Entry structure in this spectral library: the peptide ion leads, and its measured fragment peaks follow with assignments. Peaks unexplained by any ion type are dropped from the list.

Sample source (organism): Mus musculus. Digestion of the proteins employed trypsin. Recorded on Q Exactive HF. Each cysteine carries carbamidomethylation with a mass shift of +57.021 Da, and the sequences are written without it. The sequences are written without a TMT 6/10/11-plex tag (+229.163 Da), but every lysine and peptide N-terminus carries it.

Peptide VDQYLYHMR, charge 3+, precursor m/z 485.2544
101.07 4 = imm Q
110.07 34 = imm H
136.08 100 = imm Y
158.09 5 = y1-NH3
175.12 28 = y1
222.11 10 = y3^2
230.17 35 = intact tag
269.11 8 = internal HM
273.14 6 = internal YH-CO
289.13 5 = y2-NH3
301.13 22 = internal YH
301.24 12 = a1
306.16 15 = y2
329.24 20 = b1
414.21 6 = internal LYH
426.19 10 = y3-NH3
432.17 6 = internal YHM
443.22 20 = y3
444.27 74 = b2
544.33 18 = a3
572.32 58 = b3
589.26 4 = y4-NH3
606.28 32 = y4
707.39 15 = a4
719.37 11 = y5
735.39 14 = b4
Confidence in the match: firm

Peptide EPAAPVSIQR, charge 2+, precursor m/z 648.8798
101.07 4 = imm Q
112.09 5 = imm R-NH3
158.09 6 = y1-NH3
169.10 10 = internal PA
175.12 29 = y1
230.17 100 = intact tag
240.13 8 = internal PAA
266.15 8 = internal PVS-H2O
284.16 9 = internal PVS
286.15 10 = y2-NH3
331.22 34 = a1
359.21 31 = b1
436.26 6 = internal PAAPV
527.30 9 = b3
570.35 4 = a4
598.34 32 = b4
699.42 11 = y6
770.46 5 = y7
863.48 5 = b7-H2O
881.49 5 = b7
938.54 39 = y9
Confidence in the match: firm

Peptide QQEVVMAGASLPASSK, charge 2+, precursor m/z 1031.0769
230.17 100 = intact tag
330.23 14 = a1
358.23 28 = b1
376.28 32 = y1
463.31 15 = y2
486.29 20 = b2
550.34 20 = y3
587.34 18 = a3
615.33 59 = b3
686.40 12 = a4
714.40 50 = b4
718.43 74 = y5
785.47 5 = a5
813.47 42 = b5
831.52 9 = y6
918.55 8 = y7
944.51 19 = b6
1015.55 10 = b7
1046.61 9 = y9
1072.57 8 = b8
1117.64 6 = y10
1143.61 7 = b9
1230.64 7 = b10
1248.69 6 = y11
Confidence in the match: firm